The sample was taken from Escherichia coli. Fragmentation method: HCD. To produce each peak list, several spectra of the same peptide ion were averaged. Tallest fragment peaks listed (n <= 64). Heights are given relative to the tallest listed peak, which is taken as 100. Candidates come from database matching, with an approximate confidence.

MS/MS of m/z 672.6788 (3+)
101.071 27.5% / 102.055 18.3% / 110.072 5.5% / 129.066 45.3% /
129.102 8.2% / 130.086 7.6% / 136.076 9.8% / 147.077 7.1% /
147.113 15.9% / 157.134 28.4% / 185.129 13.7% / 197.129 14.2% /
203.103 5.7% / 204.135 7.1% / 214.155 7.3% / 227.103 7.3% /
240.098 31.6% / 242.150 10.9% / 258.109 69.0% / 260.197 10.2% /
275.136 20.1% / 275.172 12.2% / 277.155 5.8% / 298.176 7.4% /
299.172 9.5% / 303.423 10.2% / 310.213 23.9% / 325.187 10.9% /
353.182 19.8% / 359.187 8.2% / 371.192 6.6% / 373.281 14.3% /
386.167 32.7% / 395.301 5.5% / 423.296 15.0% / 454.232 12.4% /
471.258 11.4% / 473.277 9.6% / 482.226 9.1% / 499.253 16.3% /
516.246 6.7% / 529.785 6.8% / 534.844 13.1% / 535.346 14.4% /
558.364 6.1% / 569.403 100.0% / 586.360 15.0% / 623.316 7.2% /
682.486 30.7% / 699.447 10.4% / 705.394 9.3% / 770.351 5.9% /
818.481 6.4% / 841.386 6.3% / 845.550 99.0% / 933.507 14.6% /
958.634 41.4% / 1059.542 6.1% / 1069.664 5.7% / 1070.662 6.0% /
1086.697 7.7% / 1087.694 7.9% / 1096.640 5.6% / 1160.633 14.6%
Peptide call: QQLEVHLLDVAM(ox)DLYGR
Estimated probability: 90%
Modifications: oxidation on M12 | Molecular formula: C88H142N24O28S | Theoretical neutral mass: 2015.0146 Da | Bond coverage: 4 of 16 | Organism: Escherichia coli
Interpreted peaks:
b2-NH3: 240.098
a1: 101.071
b3-NH3: 353.182
E immonium: 102.055
b4: 499.253
a4: 471.258
Y immonium: 136.076
b4-NH3: 482.226
b6-H2O²⁺: 359.187
y5: 623.316
b9-H2O²⁺: 529.785
y7: 841.386
b9-NH3: 1059.542
y6: 770.351
H immonium: 110.072